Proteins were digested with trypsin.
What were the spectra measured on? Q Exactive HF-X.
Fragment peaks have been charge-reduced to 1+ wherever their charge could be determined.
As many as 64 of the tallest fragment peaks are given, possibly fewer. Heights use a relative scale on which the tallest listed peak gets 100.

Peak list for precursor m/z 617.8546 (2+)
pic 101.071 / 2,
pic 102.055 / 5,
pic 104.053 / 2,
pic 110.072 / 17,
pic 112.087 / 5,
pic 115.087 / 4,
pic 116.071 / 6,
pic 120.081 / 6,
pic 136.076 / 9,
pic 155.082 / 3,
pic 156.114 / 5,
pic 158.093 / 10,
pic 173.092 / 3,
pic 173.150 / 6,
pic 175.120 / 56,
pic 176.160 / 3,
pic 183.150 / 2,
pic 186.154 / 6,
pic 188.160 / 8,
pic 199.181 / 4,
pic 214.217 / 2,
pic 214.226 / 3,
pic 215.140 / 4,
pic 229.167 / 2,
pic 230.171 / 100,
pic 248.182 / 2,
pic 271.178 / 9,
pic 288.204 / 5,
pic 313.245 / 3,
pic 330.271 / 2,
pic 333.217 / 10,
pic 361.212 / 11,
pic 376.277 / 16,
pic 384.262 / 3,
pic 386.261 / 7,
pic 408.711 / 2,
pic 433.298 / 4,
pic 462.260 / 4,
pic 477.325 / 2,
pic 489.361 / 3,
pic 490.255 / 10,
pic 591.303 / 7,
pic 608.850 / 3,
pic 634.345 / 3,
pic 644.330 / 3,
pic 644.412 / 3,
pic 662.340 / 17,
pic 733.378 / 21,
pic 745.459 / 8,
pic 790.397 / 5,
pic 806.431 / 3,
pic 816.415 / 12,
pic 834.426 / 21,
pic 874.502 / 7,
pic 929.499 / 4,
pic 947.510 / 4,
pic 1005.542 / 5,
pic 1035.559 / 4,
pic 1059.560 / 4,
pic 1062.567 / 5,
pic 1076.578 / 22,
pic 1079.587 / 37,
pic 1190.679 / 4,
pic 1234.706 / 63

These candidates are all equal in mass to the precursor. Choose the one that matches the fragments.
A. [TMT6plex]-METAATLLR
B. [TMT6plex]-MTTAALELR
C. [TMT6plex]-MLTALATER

A, sequence [TMT6plex]-METAATLLR. Matches among the b and y ions: 12 for A, 7 for B and 3 for C.

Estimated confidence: high, 99%
Assigned peaks: 102.055 immonium E, 104.053 immonium M, 112.087 immonium R-NH3, 158.093 y1-NH3, 175.120 y1, 230.171 intact tag, 271.178 y2-NH3, 288.204 y2, 333.217 a1, 361.212 b1, 384.262 y3-NH3, 462.260 a2, 490.255 b2, 591.303 b3, 608.850 precursor-H2O^2+, 634.345 a4, 644.330 b4-H2O, 644.412 y6, 662.340 b4, 733.378 b5, 745.459 y7, 806.431 a6, 816.415 b6-H2O, 834.426 b6, 874.502 y8, 929.499 b7-H2O, 947.510 b7, 1234.706 precursor